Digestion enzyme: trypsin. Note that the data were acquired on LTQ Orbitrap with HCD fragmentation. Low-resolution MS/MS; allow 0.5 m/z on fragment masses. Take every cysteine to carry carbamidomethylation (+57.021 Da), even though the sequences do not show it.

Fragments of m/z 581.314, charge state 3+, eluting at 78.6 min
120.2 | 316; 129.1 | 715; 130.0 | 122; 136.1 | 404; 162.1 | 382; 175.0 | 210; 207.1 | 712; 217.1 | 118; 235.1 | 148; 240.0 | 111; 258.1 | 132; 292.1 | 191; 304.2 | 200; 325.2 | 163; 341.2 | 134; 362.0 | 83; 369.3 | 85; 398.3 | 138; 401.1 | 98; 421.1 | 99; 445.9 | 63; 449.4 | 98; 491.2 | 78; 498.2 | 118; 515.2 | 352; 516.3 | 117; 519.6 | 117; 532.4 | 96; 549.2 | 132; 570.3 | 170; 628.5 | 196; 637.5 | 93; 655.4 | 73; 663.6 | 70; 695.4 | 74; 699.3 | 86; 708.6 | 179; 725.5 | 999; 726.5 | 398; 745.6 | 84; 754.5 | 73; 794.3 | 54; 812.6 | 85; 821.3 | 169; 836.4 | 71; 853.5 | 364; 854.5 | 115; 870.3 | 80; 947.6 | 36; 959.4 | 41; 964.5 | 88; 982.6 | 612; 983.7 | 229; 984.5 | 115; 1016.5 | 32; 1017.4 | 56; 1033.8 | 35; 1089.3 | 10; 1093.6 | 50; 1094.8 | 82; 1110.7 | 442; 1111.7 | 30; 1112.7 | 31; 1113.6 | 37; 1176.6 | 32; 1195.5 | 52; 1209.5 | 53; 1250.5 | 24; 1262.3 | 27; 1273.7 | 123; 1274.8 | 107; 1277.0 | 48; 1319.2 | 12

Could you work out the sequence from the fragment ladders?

In neutral form, the 3+ precursor at m/z 581.314 has a mass of 1740.920 Da.

y series from the C-terminal end, starting value H2O + H+ (19.018):
y1 175.0: +156.0 = R
y3 401.1: +226.1 = possibly E + P, or L/I + L/I (order not shown)
y4 515.2: +114.1 = N
y5 628.5: +113.3 = L/I
y6 725.5: +97.0 = P
y7 853.5: +128.0 = K/Q
y8 982.6: +129.1 = E
y9 1110.7: +128.1 = K/Q
y10 1273.7: +163.0 = Y
MH+ exceeds the last y ion by 468.2, corresponding to an unassigned stretch

For the b series, read from the N-terminus and start from a proton (1.007):
b2 235.1: +234.1 = possibly A + Y, or F + S, or H + P, or M(+15.99) + S (order not shown)
b(n) 1017.4: +782.3 = an unassigned stretch

The complement of y 1273.7 lies 234.1 from b 235.1: possibly A + Y, or F + S, or H + P, or M(+15.99) + S (order not shown)

Reading, N- to C-terminus: [234.1][234.1]Y(K/Q)E(K/Q)PLN[226.1]R (unresolved stretches are given as masses). L = Leu or Ile.

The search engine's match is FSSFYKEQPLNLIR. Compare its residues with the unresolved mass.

FS accounts for the 234.1 gap (calc. 234.100).
SF accounts for the 234.1 gap (calc. 234.100).
LI accounts for the 226.1 gap (calc. 226.168).
Total: 1740.920 Da calculated, 1740.920 Da from the precursor.

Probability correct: 0.99
Ions assigned: 725.5 = y6; 207.1 = a2; 982.6 = y8; 1110.7 = y9; 136.1 = Imm-Y; 726.5 = y6 iso1; 853.5 = y7; 515.2 = y4; 120.2 = Imm-F; 983.7 = y8 iso1; 175.0 = y1; 304.2 = b3-H2O; 628.5 = y5; 235.1 = b2; 1273.7 = y10; 217.1 = b2-H2O; 516.3 = y4 iso1; 854.5 = y7 iso1; 1274.8 = y10 iso1; 401.1 = y3; 532.4 = y13(3+); 637.5 = y10(2+); 745.6 = y12-H2O(2+); 754.5 = y12(2+); 836.4 = y7-NH3; 1017.4 = b8; 1093.6 = y9-NH3; 1111.7 = y9 iso1